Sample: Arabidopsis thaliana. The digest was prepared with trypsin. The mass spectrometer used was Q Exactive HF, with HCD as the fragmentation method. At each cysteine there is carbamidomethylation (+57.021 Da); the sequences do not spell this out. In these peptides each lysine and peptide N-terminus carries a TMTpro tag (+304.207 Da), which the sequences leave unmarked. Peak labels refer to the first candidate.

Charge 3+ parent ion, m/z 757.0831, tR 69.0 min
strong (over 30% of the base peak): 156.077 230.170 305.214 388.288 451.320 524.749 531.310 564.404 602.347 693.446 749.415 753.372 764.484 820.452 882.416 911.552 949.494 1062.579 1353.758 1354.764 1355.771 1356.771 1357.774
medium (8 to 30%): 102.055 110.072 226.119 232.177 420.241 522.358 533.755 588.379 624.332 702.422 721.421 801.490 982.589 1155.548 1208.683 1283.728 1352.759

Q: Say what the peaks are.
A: 102.055 -> Imm-E, 110.072 -> Imm-H, 156.077 -> y1, 305.214 -> cleaved tag, 420.241 -> b1, 588.379 -> y2, 624.332 -> b3, 702.422 -> y3, 753.372 -> b4, 801.490 -> y4, 882.416 -> b5, 1155.548 -> b8

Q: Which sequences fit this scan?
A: DFGEETTALSIVNKH
Estimated probability: 99%
Not ruled out: none

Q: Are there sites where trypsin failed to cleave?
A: n = 1; after K14.

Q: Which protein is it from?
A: Small ribosomal subunit protein eS12z (RPS12A, Q9S9P1), residues 126 to 140 (not unique: other genes encoding it, 1).

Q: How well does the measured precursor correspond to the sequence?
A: The error is +1.2 ppm relative to the theoretical m/z of 757.0822.

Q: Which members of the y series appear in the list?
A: y1, y2, y3 and y4.